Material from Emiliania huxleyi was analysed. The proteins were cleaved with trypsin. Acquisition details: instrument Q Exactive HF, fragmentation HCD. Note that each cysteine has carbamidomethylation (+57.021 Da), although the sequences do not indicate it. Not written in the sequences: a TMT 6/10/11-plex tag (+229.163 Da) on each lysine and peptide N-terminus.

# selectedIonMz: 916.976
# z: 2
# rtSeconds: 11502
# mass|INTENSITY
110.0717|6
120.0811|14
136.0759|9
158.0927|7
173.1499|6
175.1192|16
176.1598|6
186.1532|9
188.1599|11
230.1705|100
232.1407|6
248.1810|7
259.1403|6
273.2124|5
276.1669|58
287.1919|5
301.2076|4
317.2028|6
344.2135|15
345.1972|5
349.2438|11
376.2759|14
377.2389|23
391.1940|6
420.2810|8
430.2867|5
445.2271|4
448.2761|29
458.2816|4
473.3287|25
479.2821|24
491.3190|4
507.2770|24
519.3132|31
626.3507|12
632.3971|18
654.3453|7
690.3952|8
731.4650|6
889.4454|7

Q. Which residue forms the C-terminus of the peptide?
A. It is arginine (R).

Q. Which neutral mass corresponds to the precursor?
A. The calculation (m/z − 1.00728) × 2 returns 1831.937 Da.

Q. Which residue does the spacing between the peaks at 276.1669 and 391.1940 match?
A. For a gap of 115.0271, the match is aspartate (D), with residue mass 115.0269.

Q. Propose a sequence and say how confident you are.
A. FAALVQTGFYDDTR
Probability: 99%

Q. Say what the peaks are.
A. [(120.0811, "imm F"), (136.0759, "imm Y"), (158.0927, "y1-17"), (175.1192, "y1"), (230.1705, "cleaved tag"), (259.1403, "y2-17"), (276.1669, "y2"), (349.2438, "a1"), (377.2389, "b1"), (391.1940, "y3"), (420.2810, "a2"), (448.2761, "b2"), (491.3190, "a3"), (519.3132, "b3"), (632.3971, "b4"), (731.4650, "b5")]

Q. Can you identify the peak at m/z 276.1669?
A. m/z 276.1669 = y2; the last 2 residues (TR), charge 1+.

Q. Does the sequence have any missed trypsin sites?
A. Zero.